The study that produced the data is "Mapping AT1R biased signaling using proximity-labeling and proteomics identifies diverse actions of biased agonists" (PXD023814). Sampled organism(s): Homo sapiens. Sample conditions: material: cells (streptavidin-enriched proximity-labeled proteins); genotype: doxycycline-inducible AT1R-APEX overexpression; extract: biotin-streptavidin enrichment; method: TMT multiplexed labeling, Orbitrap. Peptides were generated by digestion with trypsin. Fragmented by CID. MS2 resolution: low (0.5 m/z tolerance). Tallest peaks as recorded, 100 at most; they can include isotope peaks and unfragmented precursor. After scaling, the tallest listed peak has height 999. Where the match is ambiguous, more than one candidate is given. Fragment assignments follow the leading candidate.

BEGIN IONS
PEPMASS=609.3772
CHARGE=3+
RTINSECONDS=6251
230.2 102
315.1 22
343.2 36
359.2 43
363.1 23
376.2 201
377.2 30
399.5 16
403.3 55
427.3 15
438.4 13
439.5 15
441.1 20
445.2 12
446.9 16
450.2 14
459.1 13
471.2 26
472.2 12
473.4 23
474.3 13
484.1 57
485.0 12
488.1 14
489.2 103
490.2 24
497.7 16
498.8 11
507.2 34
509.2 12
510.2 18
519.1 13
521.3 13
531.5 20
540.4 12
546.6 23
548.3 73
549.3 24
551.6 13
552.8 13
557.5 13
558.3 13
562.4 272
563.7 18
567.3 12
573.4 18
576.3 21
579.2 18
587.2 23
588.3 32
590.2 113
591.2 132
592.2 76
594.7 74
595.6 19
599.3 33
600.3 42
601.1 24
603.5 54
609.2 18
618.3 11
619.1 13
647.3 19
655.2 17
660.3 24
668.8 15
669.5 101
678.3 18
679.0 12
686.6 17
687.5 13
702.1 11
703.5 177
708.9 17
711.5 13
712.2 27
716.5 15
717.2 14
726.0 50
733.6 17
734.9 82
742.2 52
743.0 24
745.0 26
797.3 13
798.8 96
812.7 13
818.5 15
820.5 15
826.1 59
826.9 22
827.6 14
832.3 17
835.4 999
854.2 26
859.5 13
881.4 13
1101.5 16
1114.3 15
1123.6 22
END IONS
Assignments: 315.1 a1, 343.2 b1, 359.2 y1-17, 376.2 y1, 377.2 y1 isotope, 471.2 b2, 489.2 y2, 490.2 y2 isotope, 562.4 b7^2, 590.2 y3, 599.3 b3, 660.3 b9-18^2, 669.5 b9^2 or y9-18^2, 703.5 y4, 726.0 b10^2, 1123.6 b7
Top candidate: (tmt)-LQQIFIELTLK(tmt) with a sodium ion in place of a proton (+21.982 Da); the site is not settled - tentative, 60%; or (tmt)-LQQLFIELTLK(tmt) plus a sodium ion in place of a proton (+21.982 Da), site not determined - speculative, 25%
Leucine and isoleucine cannot be told apart here.